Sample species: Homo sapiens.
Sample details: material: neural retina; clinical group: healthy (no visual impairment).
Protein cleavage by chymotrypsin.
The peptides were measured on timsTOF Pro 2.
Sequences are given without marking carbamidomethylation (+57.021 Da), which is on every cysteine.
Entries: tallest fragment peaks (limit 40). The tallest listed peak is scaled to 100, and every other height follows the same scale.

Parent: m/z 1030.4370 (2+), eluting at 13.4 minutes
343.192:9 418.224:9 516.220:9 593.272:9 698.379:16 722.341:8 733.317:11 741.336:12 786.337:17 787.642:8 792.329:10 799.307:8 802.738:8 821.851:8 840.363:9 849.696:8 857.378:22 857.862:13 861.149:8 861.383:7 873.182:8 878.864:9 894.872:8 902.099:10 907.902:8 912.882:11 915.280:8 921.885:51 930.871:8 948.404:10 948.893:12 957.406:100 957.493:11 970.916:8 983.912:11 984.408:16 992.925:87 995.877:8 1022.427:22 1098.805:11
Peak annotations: 698.38 b(6)+ | 733.32 y(8)+ | 786.34 b(14)++ | 821.85 b(15)++ | 857.38 b(16)++ | 861.38 y(10)+ | 912.88 b(17)-H2O++ | 921.89 b(17)++ | 948.40 b(18)-H2O++ | 948.89 b(18)-NH3++ | 957.41 b(18)++ | 983.91 b(19)-H2O++ | 984.41 b(19)-NH3++ | 992.93 b(19)++
Putative peptide: RLQNGEQDEEGADEAAEAAG (confidence 0.90)
Modified residues: none; Precursor error: -6.4 ppm; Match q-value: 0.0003; Protein match: Guanylyl cyclase-activating protein 1 (GUCA1A, P43080); Position in protein: 182-201; Measured neutral mass: 2058.859 Da; Termini: one end was not made by the enzyme; Residues whose order the peaks leave open: R1-E6, Q7-E10, G11-A12, D13-E14